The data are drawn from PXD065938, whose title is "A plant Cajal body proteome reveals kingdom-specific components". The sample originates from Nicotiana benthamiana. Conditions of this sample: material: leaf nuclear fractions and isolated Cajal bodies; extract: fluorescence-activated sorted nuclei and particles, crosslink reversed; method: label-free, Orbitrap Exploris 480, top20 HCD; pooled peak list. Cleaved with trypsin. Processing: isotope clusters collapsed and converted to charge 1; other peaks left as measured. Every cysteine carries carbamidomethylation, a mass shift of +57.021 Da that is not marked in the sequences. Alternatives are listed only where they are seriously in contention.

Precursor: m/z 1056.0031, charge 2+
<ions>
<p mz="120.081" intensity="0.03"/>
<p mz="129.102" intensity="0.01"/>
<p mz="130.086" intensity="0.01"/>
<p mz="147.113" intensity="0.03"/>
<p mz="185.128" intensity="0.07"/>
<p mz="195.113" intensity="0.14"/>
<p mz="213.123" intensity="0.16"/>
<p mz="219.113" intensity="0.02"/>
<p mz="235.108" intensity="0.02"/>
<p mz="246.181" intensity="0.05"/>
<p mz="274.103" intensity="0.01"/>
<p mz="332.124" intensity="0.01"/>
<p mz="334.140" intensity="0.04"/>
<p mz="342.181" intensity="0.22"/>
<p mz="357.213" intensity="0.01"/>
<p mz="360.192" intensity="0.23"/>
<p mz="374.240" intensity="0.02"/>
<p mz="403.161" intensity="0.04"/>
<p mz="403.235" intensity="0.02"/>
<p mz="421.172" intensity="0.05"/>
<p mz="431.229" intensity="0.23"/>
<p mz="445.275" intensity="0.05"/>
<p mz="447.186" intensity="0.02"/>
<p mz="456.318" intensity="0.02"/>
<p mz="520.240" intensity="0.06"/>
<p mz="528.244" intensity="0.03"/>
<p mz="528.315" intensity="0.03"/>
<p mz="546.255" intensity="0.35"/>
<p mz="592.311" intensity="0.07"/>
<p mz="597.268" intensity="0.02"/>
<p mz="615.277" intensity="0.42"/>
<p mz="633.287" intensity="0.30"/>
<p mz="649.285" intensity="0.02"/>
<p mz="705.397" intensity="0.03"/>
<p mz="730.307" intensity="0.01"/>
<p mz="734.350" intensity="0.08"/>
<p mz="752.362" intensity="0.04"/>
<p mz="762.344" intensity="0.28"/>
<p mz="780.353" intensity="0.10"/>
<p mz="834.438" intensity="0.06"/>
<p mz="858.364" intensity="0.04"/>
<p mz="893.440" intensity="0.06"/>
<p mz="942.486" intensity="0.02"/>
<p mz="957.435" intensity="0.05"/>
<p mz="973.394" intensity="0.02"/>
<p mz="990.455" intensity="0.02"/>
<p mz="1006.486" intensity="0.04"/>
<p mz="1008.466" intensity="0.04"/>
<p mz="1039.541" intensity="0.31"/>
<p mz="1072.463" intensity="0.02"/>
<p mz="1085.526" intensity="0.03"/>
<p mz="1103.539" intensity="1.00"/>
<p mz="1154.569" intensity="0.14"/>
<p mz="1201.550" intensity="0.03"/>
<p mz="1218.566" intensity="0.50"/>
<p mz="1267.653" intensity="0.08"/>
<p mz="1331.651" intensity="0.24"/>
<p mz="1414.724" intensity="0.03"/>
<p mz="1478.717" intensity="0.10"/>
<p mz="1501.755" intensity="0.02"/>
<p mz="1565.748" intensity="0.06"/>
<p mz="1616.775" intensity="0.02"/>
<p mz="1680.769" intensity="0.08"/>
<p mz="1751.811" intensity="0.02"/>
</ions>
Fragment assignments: 120.081 (Imm-F) | 129.102 (y1-18) | 130.086 (y1-17) | 147.113 (y1) | 185.128 (a2) | 195.113 (b2-18) | 213.123 (b2) | 219.113 (internal-FA) | 235.108 (internal-SF) | 246.181 (y2) | 274.103 (internal-ADS) | 334.140 (internal-FAD) | 342.181 (b3-18) | 357.213 (y3-17) | 360.192 (b3) | 374.240 (y3) | 403.235 (a4) | 421.172 (internal-SFAD) | 431.229 (b4) | 445.275 (y4) | 528.244 (b5-18) | 528.315 (y5-64) | 546.255 (b5) | 592.311 (y5) | 615.277 (b6-18) | 633.287 (b6) | 705.397 (y6) | 752.362 (a7) | 762.344 (b7-18) | 780.353 (b7) | 834.438 (y7) | 893.440 (b8) | 942.486 (y9-64) | 990.455 (b9-18) | 1006.486 (y9) | 1008.466 (b9) | 1039.541 (y10-64) | 1085.526 (y10-18) | 1103.539 (y10) | 1154.569 (y11-64) | 1201.550 (y11-17) | 1218.566 (y11) | 1267.653 (y12-64) | 1331.651 (y12) | 1414.724 (y13-64) | 1478.717 (y13) | 1501.755 (y14-64) | 1565.748 (y14) | 1616.775 (y15-64) | 1680.769 (y15) | 1751.811 (y16)
Call: (+26)-VSFADSFIDPGDEIM(ox)AQVK
Confidence: fairly confident
Could also be: none in contention
PTMs: an acetaldehyde adduct on the N-terminus and oxidation on M15; Precursor error: -0.6 ppm; Explained intensity: 93%; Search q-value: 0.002; Measured neutral mass: 2109.992 Da; Residues the ladder does not order: V1-S2, G11-D12